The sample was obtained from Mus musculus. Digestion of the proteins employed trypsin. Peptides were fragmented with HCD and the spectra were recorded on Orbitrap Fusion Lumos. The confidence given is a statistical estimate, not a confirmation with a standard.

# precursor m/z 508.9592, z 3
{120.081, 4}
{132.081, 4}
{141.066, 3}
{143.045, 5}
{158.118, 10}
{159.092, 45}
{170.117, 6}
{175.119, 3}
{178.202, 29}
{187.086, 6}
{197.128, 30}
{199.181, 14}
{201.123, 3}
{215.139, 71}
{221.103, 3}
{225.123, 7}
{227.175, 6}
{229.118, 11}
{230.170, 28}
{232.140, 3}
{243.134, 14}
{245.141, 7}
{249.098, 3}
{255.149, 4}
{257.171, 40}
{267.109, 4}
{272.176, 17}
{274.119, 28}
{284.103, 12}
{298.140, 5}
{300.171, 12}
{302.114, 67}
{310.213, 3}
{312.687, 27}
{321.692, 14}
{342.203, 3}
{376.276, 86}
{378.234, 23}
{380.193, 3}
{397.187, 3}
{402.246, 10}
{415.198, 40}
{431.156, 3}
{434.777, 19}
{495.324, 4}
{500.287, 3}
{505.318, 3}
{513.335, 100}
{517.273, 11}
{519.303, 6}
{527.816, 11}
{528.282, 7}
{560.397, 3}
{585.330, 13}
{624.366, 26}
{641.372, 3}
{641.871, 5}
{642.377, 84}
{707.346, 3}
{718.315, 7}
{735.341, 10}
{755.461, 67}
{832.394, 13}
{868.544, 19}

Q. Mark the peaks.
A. 376.276 y1 +K[+229.1629]; 513.335 y2 +H; 257.171 y2^2; 642.377 y3 +E; 321.692 y3^2; 755.461 y4 +I; 378.234 y4^2; 868.544 y5 +L; 434.777 y5^2; 527.816 y6^2 +W; 585.330 y7^2 +D; 641.871 y8^2 +I; 243.134 b2 +EL; 495.324 y2-H2O; 624.366 y3-H2O; 312.687 y3-H2O^2; 519.303 y6-NH3^2; 225.123 b2-H2O; 215.139 a2; 199.181 internal LI-CO; 201.123 internal ID-CO; 227.175 internal LI; 229.118 internal ID; 249.098 internal EH-H2O; 267.109 internal EH; 272.176 internal WL-CO; 274.119 internal DW-CO; 300.171 internal WL; 302.114 internal DW; 342.203 internal LID; 380.193 internal IEH; 415.198 internal IDW; 528.282 internal LIDW; 159.092 Imm-W; 230.170 cleaved tag

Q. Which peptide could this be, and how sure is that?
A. ELIDWLIEHK[+229.1629] (confidence 0.99)

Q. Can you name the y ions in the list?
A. y1, y2, y3, y4, y5, y6, y7 and y8.

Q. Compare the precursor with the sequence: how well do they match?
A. Error in ppm: +0.5 (calculated m/z 508.9590).

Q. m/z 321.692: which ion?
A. At m/z 321.692 the ion is y3^2, which denotes the last 3 residues (EHK), charge 2+.

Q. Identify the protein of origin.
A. DEP domain-containing mTOR-interacting protein (Deptor, Q570Y9), residues 68 to 77 (other genes whose proteins hold it: 1).